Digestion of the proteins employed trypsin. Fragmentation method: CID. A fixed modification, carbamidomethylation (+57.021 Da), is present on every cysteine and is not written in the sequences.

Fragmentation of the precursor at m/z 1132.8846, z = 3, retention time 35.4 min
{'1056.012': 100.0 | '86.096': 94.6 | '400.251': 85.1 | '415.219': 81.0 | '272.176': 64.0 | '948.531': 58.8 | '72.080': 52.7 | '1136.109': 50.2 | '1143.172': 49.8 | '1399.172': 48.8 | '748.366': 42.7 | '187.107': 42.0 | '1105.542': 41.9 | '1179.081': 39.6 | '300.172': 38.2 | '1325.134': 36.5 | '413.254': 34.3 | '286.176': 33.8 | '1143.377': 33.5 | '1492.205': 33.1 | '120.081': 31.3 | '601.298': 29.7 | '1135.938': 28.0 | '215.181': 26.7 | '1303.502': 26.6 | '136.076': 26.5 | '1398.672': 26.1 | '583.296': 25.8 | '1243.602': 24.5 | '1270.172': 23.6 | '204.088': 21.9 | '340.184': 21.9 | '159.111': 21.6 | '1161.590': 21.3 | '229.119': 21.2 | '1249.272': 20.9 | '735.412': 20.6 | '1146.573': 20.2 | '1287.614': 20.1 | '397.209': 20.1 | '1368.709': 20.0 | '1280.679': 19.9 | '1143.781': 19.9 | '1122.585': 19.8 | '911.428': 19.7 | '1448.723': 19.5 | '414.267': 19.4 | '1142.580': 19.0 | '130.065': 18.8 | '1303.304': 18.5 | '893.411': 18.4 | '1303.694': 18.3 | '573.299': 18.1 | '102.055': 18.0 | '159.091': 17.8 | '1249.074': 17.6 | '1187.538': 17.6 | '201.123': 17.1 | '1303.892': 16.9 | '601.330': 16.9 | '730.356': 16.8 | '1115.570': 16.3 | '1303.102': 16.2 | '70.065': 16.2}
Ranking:
#1 SVVEWFYEFVPGAAFMLGFSERMDKNPSR, 90%
Mods: none | Elemental formula: C157H226N38O43S2 | Error: +6.2 ppm | Share of listed intensity explained: 46% | Bond coverage: 9 of 28 | Neutral mass: 3395.632 Da | Residues whose order the peaks leave open: S1-V2, P11-R29
Peak identities: 70.065 immonium P, 72.080 immonium V, 86.096 immonium L/I, 102.055 immonium E, 120.081 immonium F, 136.076 immonium Y, 159.091 immonium W, 159.111 a_2, 187.107 b_2, 201.123 internal-VE-CO, 229.119 internal-VE, 286.176 b_3, 397.209 b_4-H2O, 415.219 b_4, 573.299 a_5, 601.298 b_5, 730.356 b_6-H2O, 748.366 b_6, 893.411 b_7-H2O, 911.428 b_7, 1056.012 y_19^2+, 1105.542 y_20^2+, 1179.081 y_21^2+, 1187.538 b_9, 1243.602 y_22^2+, 1325.134 y_23^2+